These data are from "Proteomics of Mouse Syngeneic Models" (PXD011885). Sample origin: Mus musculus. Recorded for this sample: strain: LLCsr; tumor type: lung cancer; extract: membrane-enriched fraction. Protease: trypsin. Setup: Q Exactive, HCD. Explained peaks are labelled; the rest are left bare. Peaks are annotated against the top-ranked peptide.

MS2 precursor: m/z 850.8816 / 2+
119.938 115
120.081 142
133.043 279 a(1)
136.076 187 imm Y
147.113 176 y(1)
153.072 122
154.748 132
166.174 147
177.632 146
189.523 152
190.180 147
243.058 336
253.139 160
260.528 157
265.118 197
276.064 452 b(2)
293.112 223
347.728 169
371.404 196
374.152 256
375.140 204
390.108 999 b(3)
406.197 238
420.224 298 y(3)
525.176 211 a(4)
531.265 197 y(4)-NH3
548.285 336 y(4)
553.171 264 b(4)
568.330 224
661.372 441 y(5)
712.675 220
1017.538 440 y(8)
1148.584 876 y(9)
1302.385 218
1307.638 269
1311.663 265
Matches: {"C[+57.0215]DNYMENLLQC[+57.0215]IK": "very high"}
Mods: carbamidomethylation on C1 and carbamidomethylation on C11 | Theoretical neutral mass: 1699.7368 Da | Share of listed intensity explained: 54% | Cleavages seen: 8 of 12 | From protein: Proline dehydrogenase 1, mitochondrial (Prodh, Q9WU79) | Position in protein: 207-219 | Residues the ladder does not order: C1-D2, E6-L8, C11-I12